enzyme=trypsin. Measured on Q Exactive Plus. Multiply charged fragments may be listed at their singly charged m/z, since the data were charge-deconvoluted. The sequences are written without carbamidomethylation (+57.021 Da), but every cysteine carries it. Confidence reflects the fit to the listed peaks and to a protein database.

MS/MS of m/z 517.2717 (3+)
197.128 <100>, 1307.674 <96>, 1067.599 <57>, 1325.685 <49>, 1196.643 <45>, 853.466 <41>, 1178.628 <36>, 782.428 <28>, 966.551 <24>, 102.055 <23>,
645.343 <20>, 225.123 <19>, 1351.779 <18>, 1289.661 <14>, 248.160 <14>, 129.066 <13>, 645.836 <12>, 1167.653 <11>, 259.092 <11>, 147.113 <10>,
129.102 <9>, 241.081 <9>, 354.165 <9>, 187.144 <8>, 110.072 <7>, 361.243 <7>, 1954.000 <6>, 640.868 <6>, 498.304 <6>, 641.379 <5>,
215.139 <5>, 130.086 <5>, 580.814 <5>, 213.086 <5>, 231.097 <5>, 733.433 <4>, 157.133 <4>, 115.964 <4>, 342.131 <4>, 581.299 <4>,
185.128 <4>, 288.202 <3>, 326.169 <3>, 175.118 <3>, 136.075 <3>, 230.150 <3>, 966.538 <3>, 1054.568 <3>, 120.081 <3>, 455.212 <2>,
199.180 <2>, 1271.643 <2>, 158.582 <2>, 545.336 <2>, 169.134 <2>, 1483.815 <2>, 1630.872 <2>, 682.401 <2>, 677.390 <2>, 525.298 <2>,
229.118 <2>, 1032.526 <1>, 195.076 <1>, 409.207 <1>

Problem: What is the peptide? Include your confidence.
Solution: (pyro)-QIEETLAHFHLTK (0.99)

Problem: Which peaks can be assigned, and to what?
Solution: a2 (197.128), y11-H2O (1307.674), y9 (1067.599), y11 (1325.685), y10 (1196.643), y7 (853.466), y10-H2O (1178.628), y6 (782.428), y8 (966.551), imm E (102.055), b2 (225.123), y2 (248.160), int EE (259.092), y1 (147.113), y1-H2O (129.102), int EE-H2O (241.081), b3 (354.165), int TL-CO (187.144), imm H (110.072), y3 (361.243), y4 (498.304), int TL (215.139), y1-NH3 (130.086), int ET-H2O (213.086), int ET (231.097), int LA-CO (157.133), int LA (185.128), a3 (326.169), y2-H2O (230.150), imm F (120.081), y9-H2O++ (525.298)

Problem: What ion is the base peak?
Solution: mz=197.128; ion=a2; description=the first 2 residues (QI), charge 1+, minus CO